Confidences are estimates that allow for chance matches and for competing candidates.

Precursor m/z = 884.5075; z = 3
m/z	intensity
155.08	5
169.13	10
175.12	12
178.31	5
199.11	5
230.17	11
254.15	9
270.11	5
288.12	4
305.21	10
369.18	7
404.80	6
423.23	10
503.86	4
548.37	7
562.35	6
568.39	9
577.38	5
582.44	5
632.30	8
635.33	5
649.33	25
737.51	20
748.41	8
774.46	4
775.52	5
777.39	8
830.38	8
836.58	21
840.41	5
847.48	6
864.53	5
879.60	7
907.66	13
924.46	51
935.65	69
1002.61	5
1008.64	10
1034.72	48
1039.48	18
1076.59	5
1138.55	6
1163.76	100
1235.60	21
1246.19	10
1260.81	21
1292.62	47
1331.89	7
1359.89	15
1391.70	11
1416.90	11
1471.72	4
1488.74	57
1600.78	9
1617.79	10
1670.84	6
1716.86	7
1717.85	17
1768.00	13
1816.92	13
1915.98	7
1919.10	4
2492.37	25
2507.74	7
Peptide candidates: {"(+304.21)-K(+304.21)VVVEPVGPVDFQPETFR": "near certain, 99%"}
Formula: C111[13C]14H197N25[15N]4O33
Calculated mass: 2650.4980 Da
Precursor mass error: +1.0 ppm
Matched intensity: 72%
Protein: Large ribosomal subunit protein mL37 (Mrpl37, Q921S7)
Protein's organism: Mus musculus
Precursor neutral mass: 2650.501 Da
Order taken from the database: P14-E15, T16-F17
Ion assignments: 1163.76 (b5); 935.65 (b3); 1488.74 (y13); 924.46 (y7); 1034.72 (b4); 1292.62 (y11); 649.33 (y5); 1260.81 (b6); 836.58 (b2); 1235.60 (y10); 737.51 (b1); 1039.48 (y8); 1359.89 (b7); 907.66 (a3); 175.12 (y1); 1391.70 (y12); 1416.90 (b8); 423.23 (y3); 1617.79 (y14); 305.21 (tag ion); 254.15 (int(PVG)); 777.39 (y6); 632.30 (y5-NH3); 369.18 (int(GPVD)); 1716.86 (y15); 1331.89 (a7); 1138.55 (y9); 155.08 (int(GP)); 864.53 (b11++); 1471.72 (y13-NH3)

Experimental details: This sample is of Mus musculus origin. Recorded for this sample: strain: C57BL/6J; genotype: wild type; mixed in run: ages 6, 15, 24 and 30 months. The proteins had been digested by trypsin. The peptides were measured on Orbitrap Fusion Lumos.